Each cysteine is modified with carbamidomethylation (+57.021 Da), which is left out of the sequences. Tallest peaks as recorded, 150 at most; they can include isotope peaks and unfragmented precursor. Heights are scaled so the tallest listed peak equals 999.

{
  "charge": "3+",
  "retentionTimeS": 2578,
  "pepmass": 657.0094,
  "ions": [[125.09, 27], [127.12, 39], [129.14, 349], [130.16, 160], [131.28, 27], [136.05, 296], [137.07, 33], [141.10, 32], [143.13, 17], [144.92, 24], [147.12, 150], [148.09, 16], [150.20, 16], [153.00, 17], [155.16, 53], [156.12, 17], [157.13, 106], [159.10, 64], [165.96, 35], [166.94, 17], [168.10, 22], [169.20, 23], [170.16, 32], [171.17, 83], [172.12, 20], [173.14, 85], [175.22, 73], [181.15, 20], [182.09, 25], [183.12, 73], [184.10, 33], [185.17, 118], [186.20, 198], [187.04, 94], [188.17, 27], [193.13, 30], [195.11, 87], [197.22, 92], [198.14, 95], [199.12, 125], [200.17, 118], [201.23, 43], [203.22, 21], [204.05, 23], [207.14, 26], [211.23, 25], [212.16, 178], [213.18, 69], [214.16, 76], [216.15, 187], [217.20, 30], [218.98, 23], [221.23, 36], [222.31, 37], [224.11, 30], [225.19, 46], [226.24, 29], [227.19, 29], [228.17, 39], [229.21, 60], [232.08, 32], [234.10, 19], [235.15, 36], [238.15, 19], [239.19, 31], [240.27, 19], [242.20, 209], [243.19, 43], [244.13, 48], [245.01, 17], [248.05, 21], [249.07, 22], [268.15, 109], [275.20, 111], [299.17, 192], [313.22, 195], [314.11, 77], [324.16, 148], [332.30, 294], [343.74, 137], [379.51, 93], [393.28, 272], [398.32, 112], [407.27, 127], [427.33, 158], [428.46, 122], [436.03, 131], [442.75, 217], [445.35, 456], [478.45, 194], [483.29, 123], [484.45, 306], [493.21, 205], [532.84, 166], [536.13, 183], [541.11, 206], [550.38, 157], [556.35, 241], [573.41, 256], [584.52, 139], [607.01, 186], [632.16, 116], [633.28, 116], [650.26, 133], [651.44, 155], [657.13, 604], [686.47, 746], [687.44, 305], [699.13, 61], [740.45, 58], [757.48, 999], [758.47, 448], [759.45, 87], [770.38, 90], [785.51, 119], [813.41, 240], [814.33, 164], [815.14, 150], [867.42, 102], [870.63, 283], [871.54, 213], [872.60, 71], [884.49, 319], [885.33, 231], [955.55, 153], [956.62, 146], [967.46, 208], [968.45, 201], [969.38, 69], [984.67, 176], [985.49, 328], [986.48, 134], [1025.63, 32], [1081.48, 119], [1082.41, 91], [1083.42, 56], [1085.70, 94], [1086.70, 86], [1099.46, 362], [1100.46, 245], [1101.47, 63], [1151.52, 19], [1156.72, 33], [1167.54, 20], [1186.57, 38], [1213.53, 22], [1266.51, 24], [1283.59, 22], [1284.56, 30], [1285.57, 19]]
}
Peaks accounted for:
147.12	y1 +K
275.20	y2 +K
332.30	y3 +G
445.35	y4 +L
573.41	y5 +Q
686.47	y6 +L
343.74	y6 2+
757.48	y7 +A
379.51	y7 2+
870.63	y8 +L
436.03	y8 2+
984.67	y9 +N
1085.70	y10 +T
1156.72	y11 +A
212.16	b2 +NP
268.15	b5 2+ +EHG
650.26	b6 +D
813.41	b7 +Y
407.27	b7 2+
884.49	b8 +A
442.75	b8 2+
985.49	b9 +T
1099.46	b10 +N
550.38	b10 2+
607.01	b11 2+ +L
1283.59	b12 +A
129.14	y1-H2O
427.33	y4-H2O
556.35	y5-NH3
195.11	b2-NH3
324.16	b3-NH3
967.46	b9-H2O
1081.48	b10-H2O
313.22	a3
484.45	b9-H2O 2+ or y9-NH3 2+
493.21	b9 2+ or y9 2+
136.05	immonium Y
687.44	y6 iso1
758.47	y7 iso1
885.33	b8 iso1
986.48	b9 iso1
1082.41	b10-H2O iso1
1100.46	b10 iso1
Top hit: NPEHGDYATNLALQLGKK
Estimated probability: 99%
Lower-ranked matches: none in contention
Chemical formula: C86H137N25O28
Calculated mass: 1968.0065 Da
Error: -0.1 ppm
Cleavages seen: 14 of 17
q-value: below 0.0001
From protein: Arginine--tRNA ligase (argS, Q9X5M0)
Residues: 39-56
Protein's organism: Mycolicibacterium smegmatis
Measured neutral mass: 1968.006 Da
Residues whose order the peaks leave open: N1-P2, E3-G5

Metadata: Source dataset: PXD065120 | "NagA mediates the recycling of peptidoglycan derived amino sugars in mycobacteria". The sample was taken from Mycolicibacterium smegmatis. Recorded for this sample: material: whole cells; medium: Middlebrook 7H9; time: mid-exponential phase (OD600 0.8); genotype: wild type. The protein sample was treated with trypsin for digestion. Instrument of acquisition: Orbitrap Fusion. The fragment scans are low resolution (about ±0.5 m/z).